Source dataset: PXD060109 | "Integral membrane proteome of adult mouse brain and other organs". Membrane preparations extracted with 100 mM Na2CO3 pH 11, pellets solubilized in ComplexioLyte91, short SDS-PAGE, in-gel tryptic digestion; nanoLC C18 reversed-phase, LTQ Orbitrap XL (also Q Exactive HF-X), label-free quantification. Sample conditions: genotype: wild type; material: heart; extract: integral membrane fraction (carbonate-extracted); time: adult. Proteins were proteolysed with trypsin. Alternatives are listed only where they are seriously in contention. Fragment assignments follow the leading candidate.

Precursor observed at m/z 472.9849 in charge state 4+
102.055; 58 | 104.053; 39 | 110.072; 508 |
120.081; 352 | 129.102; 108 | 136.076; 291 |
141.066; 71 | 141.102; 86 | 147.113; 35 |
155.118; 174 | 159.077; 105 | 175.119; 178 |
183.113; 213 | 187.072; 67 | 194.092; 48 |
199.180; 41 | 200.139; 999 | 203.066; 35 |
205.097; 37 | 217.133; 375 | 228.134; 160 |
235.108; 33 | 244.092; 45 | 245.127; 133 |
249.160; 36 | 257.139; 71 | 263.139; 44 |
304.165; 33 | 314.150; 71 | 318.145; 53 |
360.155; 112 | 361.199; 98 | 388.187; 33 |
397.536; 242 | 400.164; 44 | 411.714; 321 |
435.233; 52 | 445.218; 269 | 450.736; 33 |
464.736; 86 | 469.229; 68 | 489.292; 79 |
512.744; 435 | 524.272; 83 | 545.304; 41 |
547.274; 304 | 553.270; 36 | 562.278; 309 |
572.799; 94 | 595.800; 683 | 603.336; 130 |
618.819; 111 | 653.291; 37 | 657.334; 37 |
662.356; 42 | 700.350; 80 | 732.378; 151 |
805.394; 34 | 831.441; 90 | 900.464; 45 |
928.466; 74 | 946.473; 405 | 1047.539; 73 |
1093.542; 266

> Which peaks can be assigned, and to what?
imm E (102.055); imm F (120.081); imm Y (136.076); a2 (159.077); y1 (175.119); b2 (187.072); internal FGV (304.165); y7^2 (411.714); y3 (435.233); y8^2 (469.229); y9^2 (512.744); y10-H2O^2 (553.270); y10^2 (562.278); y11^2 (618.819); b6 (653.291); y12^2 (700.350); y7-NH3 (805.394)

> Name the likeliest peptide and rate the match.
GEFGVYLVSDGSSRPYR (confidence 0.99)

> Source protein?
NADH dehydrogenase [ubiquinone] iron-sulfur protein 2, mitochondrial (Ndufs2, Q91WD5), residues 405 to 421.

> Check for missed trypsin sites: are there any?
Zero missed sites.

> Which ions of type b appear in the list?
b2 and b6.

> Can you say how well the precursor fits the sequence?
m/z (calc) = 472.9852; error = -0.5 ppm.